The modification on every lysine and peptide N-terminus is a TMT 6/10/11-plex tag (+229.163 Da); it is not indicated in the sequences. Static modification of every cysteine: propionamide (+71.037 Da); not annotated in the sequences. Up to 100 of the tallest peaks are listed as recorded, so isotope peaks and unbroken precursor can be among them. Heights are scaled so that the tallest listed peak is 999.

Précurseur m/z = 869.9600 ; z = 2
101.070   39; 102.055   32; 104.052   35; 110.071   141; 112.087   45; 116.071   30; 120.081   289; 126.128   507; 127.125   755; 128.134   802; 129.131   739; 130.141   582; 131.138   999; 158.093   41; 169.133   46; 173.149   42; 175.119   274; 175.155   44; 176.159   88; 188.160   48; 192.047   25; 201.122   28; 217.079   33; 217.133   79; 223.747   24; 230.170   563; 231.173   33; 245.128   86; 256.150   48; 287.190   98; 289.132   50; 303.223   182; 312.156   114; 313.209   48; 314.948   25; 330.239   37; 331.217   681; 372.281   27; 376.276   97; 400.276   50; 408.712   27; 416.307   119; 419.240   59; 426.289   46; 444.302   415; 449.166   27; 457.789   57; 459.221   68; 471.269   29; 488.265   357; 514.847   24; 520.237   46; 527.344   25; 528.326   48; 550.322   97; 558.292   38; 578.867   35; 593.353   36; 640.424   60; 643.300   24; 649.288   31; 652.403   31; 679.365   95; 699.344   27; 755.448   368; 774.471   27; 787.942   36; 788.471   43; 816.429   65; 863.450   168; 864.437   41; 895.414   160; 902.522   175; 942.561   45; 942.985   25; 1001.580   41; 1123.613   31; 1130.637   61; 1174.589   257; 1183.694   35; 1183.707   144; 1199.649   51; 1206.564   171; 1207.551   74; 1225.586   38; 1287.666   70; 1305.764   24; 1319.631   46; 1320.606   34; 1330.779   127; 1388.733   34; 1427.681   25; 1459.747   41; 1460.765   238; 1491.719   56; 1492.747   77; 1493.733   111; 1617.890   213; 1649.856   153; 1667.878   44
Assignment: TLPVDFVECLM[+15.9949]R
P(correct): 0.98
Modified residues: oxidation on M11
Formula: C74[13C]4H128N17[15N]O22S2
Calculated monoisotopic mass: 1737.8997 Da
Mass error: +3.3 ppm
Matched intensity: 62%
Residues the ladder does not order: P3-V4, C9-M11
Assigned peaks: 175.119 y1 +R | 331.217 b1 +T | 444.302 b2 +L | 640.424 b4 +PV | 755.448 b5 +D | 902.522 b6 +F | 1001.580 b7 +V | 1130.637 b8 +E | 158.093 y1-NH3 | 426.289 b2-H2O | 303.223 a1 | 416.307 a2 | 312.156 internal-PVD | 459.221 internal-PVDF | 558.292 internal-PVDFV | 102.055 E immonium | 104.052 M immonium | 112.087 R-NH3 immonium | 120.081 F immonium | 230.170 whole tag | 126.128 reporter | 127.125 reporter | 128.134 reporter | 129.131 reporter | 130.141 reporter | 131.138 reporter | 231.173 whole tag M+1

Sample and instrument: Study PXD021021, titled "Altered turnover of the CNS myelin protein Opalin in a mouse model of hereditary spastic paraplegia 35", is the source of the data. Sample source (organism): Mus musculus. Cleavage enzyme: trypsin. Data were collected on LTQ Orbitrap Velos. Fragment peaks have been charge-reduced to 1+ wherever their charge could be determined.